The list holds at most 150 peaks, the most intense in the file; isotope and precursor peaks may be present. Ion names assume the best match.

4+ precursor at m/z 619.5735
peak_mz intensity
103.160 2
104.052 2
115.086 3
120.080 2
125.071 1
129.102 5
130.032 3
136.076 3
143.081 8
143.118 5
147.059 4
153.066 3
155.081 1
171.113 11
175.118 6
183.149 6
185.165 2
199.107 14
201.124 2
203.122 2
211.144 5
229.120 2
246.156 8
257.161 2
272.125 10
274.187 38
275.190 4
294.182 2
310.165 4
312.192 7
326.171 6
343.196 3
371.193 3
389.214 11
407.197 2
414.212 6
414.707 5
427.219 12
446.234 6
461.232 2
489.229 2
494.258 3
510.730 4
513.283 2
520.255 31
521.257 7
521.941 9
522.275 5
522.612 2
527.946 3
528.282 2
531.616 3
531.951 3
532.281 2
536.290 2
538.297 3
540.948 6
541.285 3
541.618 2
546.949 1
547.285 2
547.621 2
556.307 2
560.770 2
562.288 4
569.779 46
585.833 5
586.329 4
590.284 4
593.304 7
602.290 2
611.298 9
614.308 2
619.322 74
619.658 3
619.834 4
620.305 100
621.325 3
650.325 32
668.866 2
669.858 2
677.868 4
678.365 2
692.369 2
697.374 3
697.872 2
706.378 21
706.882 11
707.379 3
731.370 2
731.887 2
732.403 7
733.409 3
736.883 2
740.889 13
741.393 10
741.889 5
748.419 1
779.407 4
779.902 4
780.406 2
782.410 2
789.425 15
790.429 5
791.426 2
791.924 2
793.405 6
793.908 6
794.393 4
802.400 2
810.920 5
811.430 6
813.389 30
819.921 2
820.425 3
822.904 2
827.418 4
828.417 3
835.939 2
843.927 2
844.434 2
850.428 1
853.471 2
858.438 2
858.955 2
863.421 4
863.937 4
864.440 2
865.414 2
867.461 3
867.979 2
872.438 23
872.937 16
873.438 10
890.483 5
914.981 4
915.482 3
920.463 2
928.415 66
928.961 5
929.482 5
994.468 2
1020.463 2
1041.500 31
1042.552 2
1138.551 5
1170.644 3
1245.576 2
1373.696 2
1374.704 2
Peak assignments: 175.118 y1; 274.187 y2; 389.214 y3; 520.255 y4; 310.165 y5++; 732.403 y6; 789.425 y7; 890.483 y8; 621.325 y17+++; 143.081 b2; 272.125 b3; 371.193 b4; 614.308 b6; 802.400 b8; 536.290 b10++; 1170.644 b11; 585.833 b11++; 677.868 b13++; 706.378 b14++; 793.405 b15++; 843.927 b16++; 872.438 b17++; 257.161 y2-NH3; 602.290 y5-NH3; 125.071 b2-H2O; 668.866 b13-H2O++; 697.374 b14-H2O++; 863.421 b17-H2O++; 863.937 b17-NH3++; 920.463 b18-NH3++; 115.086 a2; 343.196 a4; 104.052 imm. M; 275.190 y2 isotope; 521.257 y4 isotope; 586.329 b11++ isotope; 678.365 b13++ isotope; 697.872 b14-H2O++ isotope; 706.882 b14++ isotope; 707.379 b14++ 2nd isotope; 733.409 y6 isotope; 790.429 y7 isotope; 791.426 y7 2nd isotope; 793.908 b15++ isotope; 844.434 b16++ isotope; 864.440 b17-NH3++ isotope; 872.937 b17++ isotope; 873.438 b17++ 2nd isotope
Match: AAEVKDTSLRVPSGC[Propionamide]TGIVMDVR
Match confidence: 90%
Formula: C103H179N31O35S2; Monoisotopic mass: 2474.2621 Da; Share of listed intensity explained: 30%; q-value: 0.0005; Source protein: DNA-directed RNA polymerase subunit beta (rpoB, B2UQY2); Position in protein: 858-880

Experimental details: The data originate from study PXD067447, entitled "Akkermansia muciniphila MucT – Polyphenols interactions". Taxonomy: Akkermansia muciniphila ATCC BAA-835. Experimental condition: strain: MucT (ATCC BAA-835); material: cells; medium: basal medium; treatment: vehicle control; time: 21 h. Protein digestion was performed with trypsin. The mass spectrometer used was Orbitrap Exploris 480, with HCD as the fragmentation method.